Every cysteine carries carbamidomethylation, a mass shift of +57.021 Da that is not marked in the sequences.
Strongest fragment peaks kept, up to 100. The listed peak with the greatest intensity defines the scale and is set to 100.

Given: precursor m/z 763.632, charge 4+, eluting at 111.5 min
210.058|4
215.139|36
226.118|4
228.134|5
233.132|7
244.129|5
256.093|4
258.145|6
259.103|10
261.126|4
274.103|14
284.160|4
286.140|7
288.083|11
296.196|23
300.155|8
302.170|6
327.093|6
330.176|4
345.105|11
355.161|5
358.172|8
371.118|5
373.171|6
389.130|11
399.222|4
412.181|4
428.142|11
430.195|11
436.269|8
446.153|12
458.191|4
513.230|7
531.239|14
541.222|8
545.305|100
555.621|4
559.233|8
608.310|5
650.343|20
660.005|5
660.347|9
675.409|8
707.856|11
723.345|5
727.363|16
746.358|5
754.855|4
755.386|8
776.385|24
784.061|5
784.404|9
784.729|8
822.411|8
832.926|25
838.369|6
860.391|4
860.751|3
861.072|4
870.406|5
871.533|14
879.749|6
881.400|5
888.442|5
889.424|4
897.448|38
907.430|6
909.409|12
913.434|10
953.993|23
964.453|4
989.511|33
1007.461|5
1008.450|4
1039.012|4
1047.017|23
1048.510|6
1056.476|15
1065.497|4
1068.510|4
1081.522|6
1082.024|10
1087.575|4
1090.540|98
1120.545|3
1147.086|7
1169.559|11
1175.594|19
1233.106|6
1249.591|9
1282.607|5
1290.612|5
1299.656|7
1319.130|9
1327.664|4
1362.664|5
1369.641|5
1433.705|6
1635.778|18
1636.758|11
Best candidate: ITVTGDDGISDAIELHDQQLNRDPATTR
Confidence: 99%
Mods: none | Molecular formula: C126H207N39O49 | Theoretical neutral mass: 3050.4905 Da | Matched intensity: 63% | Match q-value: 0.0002 | Protein: NAD kinase 2, mitochondrial (nadk-2, Q9XXI5) | Organism: Caenorhabditis elegans | Order not fixed by the main ion series: I1-T2, Q18-D23, P24-R28
Fragment annotation:
215.139  b2+
228.134  internal LN
256.093  internal TGD-H2O
258.145  internal VTG
274.103  internal TGD
284.160  internal TVT-H2O
286.140  internal DGI
288.083  internal GDD
296.196  b3-H2O+
300.155  internal DAI
302.170  internal TVT
345.105  internal GDDG
373.171  internal VTGD
389.130  internal TGDD
545.305  y5+
555.621  y14+++
650.343  y11++
660.005  y17+++
707.856  y12++
727.363  y19+++
776.385  y13++
784.061  y21+++
822.411  y22+++
832.926  y14++
860.751  y23+++
879.749  y24+++
888.442  y15-H2O++
897.448  y15++
913.434  y25+++
953.993  y16++
989.511  y17++
1047.017  y18++
1056.476  b11-H2O+
1082.024  y19-NH3++
1090.540  y19++
1147.086  y20++
1175.594  y21++
1233.106  y22++
1290.612  y23++
1319.130  y24++

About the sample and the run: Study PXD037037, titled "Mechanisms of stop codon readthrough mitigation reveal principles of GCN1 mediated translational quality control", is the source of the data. The study's record names Caenorhabditis elegans and Homo sapiens. Digested with trypsin. The fragmentation method was HCD, and the measurements were made on Q Exactive HF.